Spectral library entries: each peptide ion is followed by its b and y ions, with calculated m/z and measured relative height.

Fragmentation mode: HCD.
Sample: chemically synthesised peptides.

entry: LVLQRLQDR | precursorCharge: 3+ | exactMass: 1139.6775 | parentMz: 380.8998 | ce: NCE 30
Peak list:
175.12 (32) "y1"
213.16 (7) "b2"
290.15 (2) "y2"
344.20 (3) "y5++"
408.23 (11) "y6++"
418.20 (2) "y3"
464.77 (100) "y7++"
514.30 (40) "y8++"
531.29 (4) "y4"

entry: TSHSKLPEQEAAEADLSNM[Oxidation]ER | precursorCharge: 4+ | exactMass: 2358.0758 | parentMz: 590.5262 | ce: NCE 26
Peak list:
175.12 (4) "y1"
283.12 (4) "y4++"
304.16 (7) "y2"
326.15 (3) "b3"
326.64 (12) "y5++"
383.18 (9) "y6++"
413.18 (1) "b4"
440.70 (2) "y7++"
451.20 (8) "y3"
470.23 (2) "b13+++"
476.21 (2) "y8++"
493.91 (3) "b14+++"
504.76 (1) "b9++"
541.27 (3) "b5"
565.24 (39) "y4"
569.28 (7) "b10++"
598.96 (5) "b17+++"
604.80 (21) "b11++"
640.32 (39) "b12++"
652.27 (82) "y5"
654.36 (8) "b6"
685.98 (2) "b19+++"
704.84 (59) "b13++"
740.36 (19) "b14++"
765.36 (12) "y6"
797.87 (100) "b15++"
854.41 (5) "b16++"
880.38 (6) "y7"
897.93 (1) "b17++"
951.42 (2) "y8"
1008.51 (1) "b9"
1137.55 (2) "b10"
1208.59 (1) "b11"

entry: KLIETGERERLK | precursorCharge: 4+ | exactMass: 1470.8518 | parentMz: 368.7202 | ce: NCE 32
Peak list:
147.11 (20) "y1"
234.49 (1) "y5+++"
242.19 (10) "b2"
260.20 (4) "y2"
296.51 (2) "y7+++"
330.19 (3) "y8+++"
351.22 (10) "y5++"
355.27 (17) "b3"
415.75 (2) "y6++"
416.30 (9) "y3"
444.26 (63) "y7++"
484.31 (3) "b4"
494.78 (78) "y8++"
528.79 (3) "b9++"
545.34 (9) "y4"
559.30 (100) "y9++"
606.84 (9) "b10++"
615.84 (44) "y10++"
642.38 (2) "b6"

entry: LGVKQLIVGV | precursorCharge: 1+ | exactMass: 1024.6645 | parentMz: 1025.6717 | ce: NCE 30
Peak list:
171.11 (2) "b2"
270.18 (6) "b3"
274.18 (2) "y3"
387.26 (2) "y4"
398.28 (12) "b4"
526.33 (62) "b5"
628.40 (4) "y6"
639.42 (100) "b6"
752.50 (95) "b7"
756.50 (10) "y7"
851.57 (74) "b8"
855.57 (2) "y8"
908.59 (12) "b9"

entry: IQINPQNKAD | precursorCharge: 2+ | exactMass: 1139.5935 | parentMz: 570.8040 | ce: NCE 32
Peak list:
205.08 (4) "y2"
242.15 (100) "b2"
333.18 (7) "y3"
355.23 (8) "b3"
447.22 (20) "y4"
469.28 (6) "b4"
672.33 (81) "y6"
786.37 (28) "y7"
899.46 (47) "y8"

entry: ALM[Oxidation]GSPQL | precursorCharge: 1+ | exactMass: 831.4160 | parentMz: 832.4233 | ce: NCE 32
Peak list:
185.13 (4) "b2"
260.16 (8) "y2"
332.16 (7) "b3"
357.21 (100) "y3"
389.19 (2) "b4"
444.25 (4) "y4"
476.22 (10) "b5"
648.30 (2) "y6"
701.33 (2) "b7"

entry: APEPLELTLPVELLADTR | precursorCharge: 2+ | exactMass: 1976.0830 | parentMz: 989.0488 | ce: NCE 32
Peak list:
169.10 (18) "b2"
175.12 (10) "y1"
276.17 (60) "y2"
298.14 (17) "b3"
391.19 (3) "y3"
395.19 (2) "b4"
462.23 (4) "y4"
508.28 (4) "b5"
575.31 (4) "y5"
637.32 (7) "b6"
688.40 (8) "y6"
750.40 (5) "b7"
817.44 (5) "y7"
840.48 (3) "y15++"
851.45 (3) "b8"
916.51 (2) "y8"
964.53 (2) "b9"
1013.56 (100) "y9"
1061.59 (2) "b10"
1126.65 (22) "y10"
1160.66 (2) "b11"
1227.69 (36) "y11"
1289.70 (3) "b12"
1340.78 (23) "y12"
1469.82 (12) "y13"
1582.91 (3) "y14"
1679.96 (10) "y15"
1809.00 (3) "y16"